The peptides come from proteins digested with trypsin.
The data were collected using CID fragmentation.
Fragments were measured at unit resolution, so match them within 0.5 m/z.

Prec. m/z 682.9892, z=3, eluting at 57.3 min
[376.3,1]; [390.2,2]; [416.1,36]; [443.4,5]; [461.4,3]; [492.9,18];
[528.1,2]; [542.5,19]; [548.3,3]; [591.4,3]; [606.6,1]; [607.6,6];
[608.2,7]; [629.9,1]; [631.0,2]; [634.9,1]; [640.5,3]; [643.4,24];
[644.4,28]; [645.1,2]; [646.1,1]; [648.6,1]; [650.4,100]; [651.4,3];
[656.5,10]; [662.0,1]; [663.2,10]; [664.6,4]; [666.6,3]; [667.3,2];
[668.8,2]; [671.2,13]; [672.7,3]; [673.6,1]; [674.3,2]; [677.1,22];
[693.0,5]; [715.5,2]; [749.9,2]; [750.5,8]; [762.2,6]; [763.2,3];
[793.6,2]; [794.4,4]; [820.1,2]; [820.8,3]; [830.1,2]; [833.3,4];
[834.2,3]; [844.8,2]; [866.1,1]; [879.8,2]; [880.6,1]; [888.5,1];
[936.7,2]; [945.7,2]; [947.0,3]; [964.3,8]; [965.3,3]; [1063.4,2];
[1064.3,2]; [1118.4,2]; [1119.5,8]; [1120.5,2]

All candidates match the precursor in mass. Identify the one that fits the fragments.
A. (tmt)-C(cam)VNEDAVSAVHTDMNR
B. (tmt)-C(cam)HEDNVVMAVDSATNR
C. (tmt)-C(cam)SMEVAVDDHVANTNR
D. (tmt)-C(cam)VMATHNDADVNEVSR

B, i.e. (tmt)-C(cam)HEDNVVMAVDSATNR. Totals of matched b and y ions: 3 for A, 19 for B, 6 for C and 4 for D.

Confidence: 0.99
Assigned peaks:
b9^2	643.4
parent-18^3	677.1
b7^2	542.5
b6^2	492.9
y6	663.2
b11^2	750.5
y9	964.3
b8^2	607.6
y7	762.2
b10^2	693.0
y8	833.3
y9 iso1	965.3
y7 iso1	763.2
y5	548.3
y8 iso1	834.2
y10	1063.4
b15^2	936.7
b14^2	879.8